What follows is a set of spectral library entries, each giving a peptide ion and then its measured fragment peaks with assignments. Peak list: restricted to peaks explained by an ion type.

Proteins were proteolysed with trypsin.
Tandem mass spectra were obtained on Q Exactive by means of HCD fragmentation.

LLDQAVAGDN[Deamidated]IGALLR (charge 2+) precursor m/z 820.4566
171.112 : 4 "int. AV"
175.119 : 19 "y1"
199.180 : 29 "a2"
200.103 : 7 "int. QA"
227.175 : 21 "b2"
229.118 : 6 "int. LD"
242.149 : 4 "int. AVA"
244.092 : 28 "int. DQ"
288.202 : 7 "y2"
299.171 : 6 "int. QAV"
315.129 : 37 "int. DQA"
342.202 : 15 "b3"
357.176 : 14 "int. LDQ"
401.286 : 6 "y3"
414.198 : 9 "int. DQAV"
428.213 : 18 "int. LDQA"
470.260 : 5 "b4"
513.301 : 4 "a5"
523.287 : 4 "b5-H2O"
524.269 : 4 "b5-NH3"
529.345 : 16 "y5"
541.297 : 14 "b5"
640.853 : 4 "y13-H2O 2+"
642.429 : 27 "y6"
757.457 : 18 "y7"
872.484 : 6 "y8"
929.506 : 56 "y9"
1000.544 : 100 "y10"
1099.612 : 53 "y11"
1170.650 : 29 "y12"
1281.686 : 4 "y13-NH3"
1298.711 : 6 "y13"
1413.736 : 15 "y14"
Reliability: very strong, 98%

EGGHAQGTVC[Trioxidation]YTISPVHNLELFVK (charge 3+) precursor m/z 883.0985
185.092 : 7 "int. SP"
246.180 : 19 "y2"
252.108 : 6 "int. HN"
284.160 : 5 "int. SPV"
353.156 : 6 "a4"
363.140 : 12 "b4-H2O"
381.151 : 12 "b4"
393.248 : 14 "y3"
421.218 : 8 "int. SPVH"
424.193 : 7 "a5"
434.177 : 10 "b5-H2O"
452.187 : 16 "b5"
494.235 : 4 "int. HNLE"
500.284 : 30 "y8 2+"
506.333 : 12 "y4"
549.818 : 6 "y9 2+"
562.236 : 22 "b6-H2O"
580.246 : 20 "b6"
598.344 : 32 "y10 2+"
619.256 : 6 "b7-H2O"
632.855 : 5 "y11-H2O 2+"
633.353 : 6 "y11-H2O 2+ 13C"
635.378 : 5 "y5"
637.267 : 5 "b7"
641.860 : 100 "y11 2+"
690.357 : 7 "int. PVHNLE"
698.402 : 6 "y12 2+"
720.304 : 14 "b8-H2O"
738.315 : 10 "b8"
748.458 : 7 "y6"
748.925 : 17 "y13 2+"
819.372 : 32 "b9-H2O"
830.457 : 13 "y14 2+"
837.382 : 18 "b9"
862.499 : 19 "y7"
999.560 : 24 "y8"
1098.630 : 7 "y9"
1195.680 : 20 "y10"
1234.477 : 4 "b12-H2O"
1282.714 : 23 "y11"
Reliability: strong, 90%

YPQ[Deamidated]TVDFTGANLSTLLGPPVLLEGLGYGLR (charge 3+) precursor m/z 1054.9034
227.102 : 4 "int. PQ[Deamidated]"
227.175 : 7 "int. LL"
228.134 : 4 "int. NL"
243.108 : 6 "int. GAN"
252.134 : 5 "int. GPP"
294.181 : 14 "int. PPV"
310.212 : 5 "int. PVL"
344.156 : 5 "int. TGAN"
345.224 : 8 "y3"
351.203 : 5 "int. GPPV"
407.265 : 10 "int. PPVL"
427.219 : 3 "int. PQ[Deamidated]TV"
508.288 : 5 "y4"
520.350 : 5 "int. PPVLL"
565.309 : 16 "y5"
590.284 : 7 "b5"
643.875 : 4 "y12 2+"
644.377 : 5 "y12 2+ 13C"
649.391 : 5 "int. PPVLLE"
678.391 : 4 "y6"
692.403 : 82 "y13 2+"
705.308 : 6 "b6"
735.414 : 27 "y7"
852.377 : 5 "b7"
864.457 : 20 "y8"
953.428 : 8 "b8"
977.541 : 25 "y9"
1010.445 : 8 "b9"
1063.473 : 4 "b10-H2O"
1081.482 : 13 "b10"
1090.625 : 19 "y10"
1178.507 : 6 "b11-NH3"
1189.692 : 7 "y11"
1195.526 : 36 "b11"
1286.747 : 24 "y12"
1291.592 : 4 "b12-NH3"
1308.617 : 7 "b12"
1377.633 : 6 "b13-H2O"
1378.618 : 4 "b13-NH3"
1383.800 : 100 "y13"
1440.820 : 100 "y14"
1478.681 : 18 "b14-H2O"
1496.690 : 4 "b14"
1553.905 : 25 "y15"
Reliability: strong, 85%
Other candidates: PYQ[Deamidated]TVDFTGANLSTLLGPPVLLEGLGYGLR (very weak, 5%)

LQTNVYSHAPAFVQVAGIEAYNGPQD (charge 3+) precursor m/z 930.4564
200.139 : 13 "int. VQ-CO"
223.107 : 9 "int. YS-CO"
225.123 : 12 "b2-NH3"
226.118 : 46 "int. PQ"
228.134 : 39 "int. VQ"
242.149 : 46 "b2"
244.092 : 18 "y2-H2O"
245.077 : 18 "y2-NH3"
250.118 : 14 "int. YN-CO"
251.102 : 15 "int. YS"
262.103 : 16 "y2"
269.124 : 14 "int. NGP"
278.112 : 11 "int. YN"
283.139 : 16 "int. GPQ"
299.171 : 11 "int. QVA"
300.155 : 9 "int. GIE"
316.165 : 9 "int. PAF"
327.202 : 8 "int. VQV"
342.129 : 27 "y3-NH3"
343.196 : 11 "b3"
359.155 : 100 "y3"
371.191 : 16 "int. AGIE"
416.177 : 46 "y4"
530.219 : 23 "y5"
556.309 : 12 "b5"
591.798 : 13 "b11 2+"
665.333 : 17 "b12 2+"
693.284 : 11 "y6"
714.867 : 18 "b13 2+"
778.896 : 19 "b14 2+"
828.431 : 14 "b15 2+"
943.460 : 9 "b8"
1014.500 : 43 "b9"
1182.590 : 24 "b11"
1329.657 : 26 "b12"
1428.727 : 28 "b13"
1556.785 : 12 "b14"
Reliability: very strong, 99%